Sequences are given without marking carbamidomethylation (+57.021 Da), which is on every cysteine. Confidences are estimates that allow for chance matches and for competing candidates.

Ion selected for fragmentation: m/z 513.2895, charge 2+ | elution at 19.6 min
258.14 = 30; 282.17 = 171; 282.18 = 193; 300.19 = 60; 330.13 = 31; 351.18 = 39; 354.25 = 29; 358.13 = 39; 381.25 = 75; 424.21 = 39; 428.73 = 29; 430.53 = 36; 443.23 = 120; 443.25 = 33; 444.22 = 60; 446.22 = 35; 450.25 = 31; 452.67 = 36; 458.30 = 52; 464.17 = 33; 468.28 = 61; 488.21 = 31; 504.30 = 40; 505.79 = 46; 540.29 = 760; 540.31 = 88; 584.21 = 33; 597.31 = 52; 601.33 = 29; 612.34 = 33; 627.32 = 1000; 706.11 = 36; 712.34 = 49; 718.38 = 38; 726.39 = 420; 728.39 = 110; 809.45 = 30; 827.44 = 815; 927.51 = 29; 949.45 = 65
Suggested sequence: VVTVSPGGPGR
Reliability: 99%
Other contenders: none close
PTMs: none | Chemical formula: C44H76N14O14 | Precursor error: -2.0 ppm | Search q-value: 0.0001
Identified fragments: 282.18 is b3-H2O, 300.19 is b3, 381.25 is b4-H2O, 443.23 is y5, 468.28 is b5-H2O, 540.29 is y6, 627.32 is y7, 726.39 is y8, 827.44 is y9

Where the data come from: organism=Caulobacter vibrioides NA1000. Sample conditions: strain: NA1000; medium: PYE. Proteins were digested with trypsin. The data come from timsTOF Pro.